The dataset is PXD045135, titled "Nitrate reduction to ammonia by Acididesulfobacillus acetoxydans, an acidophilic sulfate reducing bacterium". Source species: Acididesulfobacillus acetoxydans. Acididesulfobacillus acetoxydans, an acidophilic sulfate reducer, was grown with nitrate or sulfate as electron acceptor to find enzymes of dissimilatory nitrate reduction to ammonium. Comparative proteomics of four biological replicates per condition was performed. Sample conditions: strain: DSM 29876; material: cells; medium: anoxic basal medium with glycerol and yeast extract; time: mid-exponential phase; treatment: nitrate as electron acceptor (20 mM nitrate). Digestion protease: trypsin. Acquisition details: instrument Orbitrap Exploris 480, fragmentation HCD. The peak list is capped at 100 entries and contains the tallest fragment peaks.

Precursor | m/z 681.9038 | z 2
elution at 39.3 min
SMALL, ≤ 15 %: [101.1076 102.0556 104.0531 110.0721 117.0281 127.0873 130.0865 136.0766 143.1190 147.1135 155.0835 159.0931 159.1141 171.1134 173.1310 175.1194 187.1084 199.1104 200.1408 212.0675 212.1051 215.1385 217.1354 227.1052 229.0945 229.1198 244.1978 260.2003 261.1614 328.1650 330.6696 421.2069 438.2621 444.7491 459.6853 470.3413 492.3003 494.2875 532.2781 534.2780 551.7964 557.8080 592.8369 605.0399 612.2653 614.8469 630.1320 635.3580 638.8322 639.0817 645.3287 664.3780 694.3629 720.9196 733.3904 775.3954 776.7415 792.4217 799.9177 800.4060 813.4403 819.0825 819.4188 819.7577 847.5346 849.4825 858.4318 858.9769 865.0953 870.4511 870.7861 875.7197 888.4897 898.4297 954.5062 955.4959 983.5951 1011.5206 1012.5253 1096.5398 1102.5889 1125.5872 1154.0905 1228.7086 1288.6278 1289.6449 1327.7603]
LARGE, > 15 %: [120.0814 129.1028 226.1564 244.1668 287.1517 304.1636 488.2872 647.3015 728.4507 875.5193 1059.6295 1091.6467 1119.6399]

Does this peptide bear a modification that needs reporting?
No, there is none to report.

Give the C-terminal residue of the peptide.
Lysine (K)

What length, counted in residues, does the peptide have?
Its length is 11 residues.

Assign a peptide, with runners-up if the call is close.
FRPITLFPFPK (confidence 99%)

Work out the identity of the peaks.
ion	m/z
immonium K	101.1076
immonium F	120.0814
y1-H2O	129.1028
y1-NH3	130.0865
y1	147.1135
y2-H2O	226.1564
y2	244.1668
b2-NH3	287.1517
b7²⁺	438.2621
y4	488.2872
y5	635.3580
b6	728.4507
y7	849.4825
b7	875.5193
y9	1059.6295
a9	1091.6467
b9	1119.6399